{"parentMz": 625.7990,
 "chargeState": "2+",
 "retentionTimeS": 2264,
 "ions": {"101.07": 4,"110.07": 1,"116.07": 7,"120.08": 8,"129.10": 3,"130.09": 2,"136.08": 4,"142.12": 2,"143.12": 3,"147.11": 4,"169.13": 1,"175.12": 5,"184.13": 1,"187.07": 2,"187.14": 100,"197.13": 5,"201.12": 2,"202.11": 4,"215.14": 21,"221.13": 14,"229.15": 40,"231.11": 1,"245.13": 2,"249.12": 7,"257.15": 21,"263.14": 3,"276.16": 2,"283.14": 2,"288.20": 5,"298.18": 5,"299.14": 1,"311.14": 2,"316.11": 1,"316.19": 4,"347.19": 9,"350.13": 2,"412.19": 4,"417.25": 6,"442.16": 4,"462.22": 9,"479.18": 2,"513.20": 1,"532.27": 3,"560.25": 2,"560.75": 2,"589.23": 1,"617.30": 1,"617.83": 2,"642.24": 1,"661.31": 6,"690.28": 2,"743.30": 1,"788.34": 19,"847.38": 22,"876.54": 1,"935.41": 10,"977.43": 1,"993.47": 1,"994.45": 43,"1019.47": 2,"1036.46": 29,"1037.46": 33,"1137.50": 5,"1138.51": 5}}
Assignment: TITFYYDAEK
ID confidence: 0.98
Precursor mass error: -2.6 ppm | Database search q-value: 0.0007 | Measured neutral mass: 1249.583 Da | Stretches of unproven order: T1-I2
Peak identities:
m/z 120.08: imm. F
m/z 129.10: y_1-18
m/z 130.09: y_1-17
m/z 136.08: imm. Y
m/z 147.11: y_1
m/z 187.07: int. DA
m/z 187.14: a_2
m/z 197.13: b_2-18
m/z 215.14: b_2
m/z 221.13: int. TF-28
m/z 231.11: int. TF-18
m/z 249.12: int. TF
m/z 276.16: y_2
m/z 283.14: int. FY-28
m/z 298.18: b_3-18
m/z 311.14: int. FY
m/z 316.11: int. DAE
m/z 316.19: b_3
m/z 347.19: y_3
m/z 350.13: int. YDA
m/z 412.19: int. TFY
m/z 442.16: int. YYD
m/z 462.22: y_4
m/z 479.18: int. YDAE
m/z 513.20: int. YYDA
m/z 589.23: int. FYYD
m/z 788.34: y_6
m/z 935.41: y_7
m/z 1036.46: y_8
m/z 1037.46: y_8 isotope

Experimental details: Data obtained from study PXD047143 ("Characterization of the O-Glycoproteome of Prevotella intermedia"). Species: Prevotella intermedia ATCC 25611 = DSM 20706. Sample conditions: strain: ATCC 25611. Digestion protease: trypsin. Instrument: Orbitrap Fusion Lumos.